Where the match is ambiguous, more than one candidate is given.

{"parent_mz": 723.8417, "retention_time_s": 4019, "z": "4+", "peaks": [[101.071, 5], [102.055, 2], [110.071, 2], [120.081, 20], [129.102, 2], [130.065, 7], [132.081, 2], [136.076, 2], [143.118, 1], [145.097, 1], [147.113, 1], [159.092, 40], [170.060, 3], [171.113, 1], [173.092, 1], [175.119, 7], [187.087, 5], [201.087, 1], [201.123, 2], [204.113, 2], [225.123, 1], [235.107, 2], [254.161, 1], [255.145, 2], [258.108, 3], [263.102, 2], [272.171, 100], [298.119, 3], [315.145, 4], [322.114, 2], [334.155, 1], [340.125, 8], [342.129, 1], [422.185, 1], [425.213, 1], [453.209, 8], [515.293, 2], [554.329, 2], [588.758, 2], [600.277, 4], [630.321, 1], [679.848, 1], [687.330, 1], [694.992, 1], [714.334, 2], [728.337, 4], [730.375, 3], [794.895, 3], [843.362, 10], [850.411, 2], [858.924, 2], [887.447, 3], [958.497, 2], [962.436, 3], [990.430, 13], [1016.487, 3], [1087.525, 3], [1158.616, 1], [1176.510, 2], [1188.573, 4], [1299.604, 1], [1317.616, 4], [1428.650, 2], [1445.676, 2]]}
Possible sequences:
1. DSHIFQDFWQETAESLNTLDKDPR [99%]
Modified residues: none | Molecular formula: C127H186N34O44 | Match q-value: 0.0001 | Species: Mus musculus
Identified fragments: {"y1 +R": 175.119, "y2 +P": 272.171, "y4 +KD": 515.293, "y5 +D": 630.321, "y8 +NTL": 958.497, "y10 +SL": 1158.616, "y12^2 +AE": 679.848, "y13^2 +T": 730.375, "y14^2 +E": 794.895, "y15^2 +Q": 858.924, "b3 +DSH": 340.125, "b4 +I": 453.209, "b5 +F": 600.277, "b6 +Q": 728.337, "b7 +D": 843.362, "b7^2": 422.185, "b8 +F": 990.430, "b9 +W": 1176.510, "b9^2": 588.758, "y2-H2O": 254.161, "y2-NH3": 255.145, "y15-NH3^2": 850.411, "y17-H2O^2": 1016.487, "b3-H2O": 322.114, "a4": 425.213, "a8": 962.436, "int TA-CO": 145.097, "int TA": 173.092, "int AE": 201.087, "int SL": 201.123, "int DF-CO": 235.107, "int QE": 258.108, "int DF": 263.102, "int WQ": 315.145, "int FW": 334.155, "imm Q": 101.071, "imm E": 102.055, "imm H": 110.071, "imm F": 120.081, "imm W": 159.092}

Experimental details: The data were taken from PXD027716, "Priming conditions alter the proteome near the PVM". Taxonomy: Mus musculus. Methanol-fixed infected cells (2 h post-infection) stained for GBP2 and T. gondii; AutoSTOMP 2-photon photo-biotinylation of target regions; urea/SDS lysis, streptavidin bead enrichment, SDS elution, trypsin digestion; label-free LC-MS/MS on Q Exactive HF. Conditions of this sample: strain: T. gondii ME49 expressing GFP and luciferase; material: bone marrow-derived dendritic cells; treatment: Toxoplasma gondii infection; time: 2 h post-infection. Proteolysis was carried out with trypsin. Mass spectrometer Q Exactive HF, fragmentation HCD.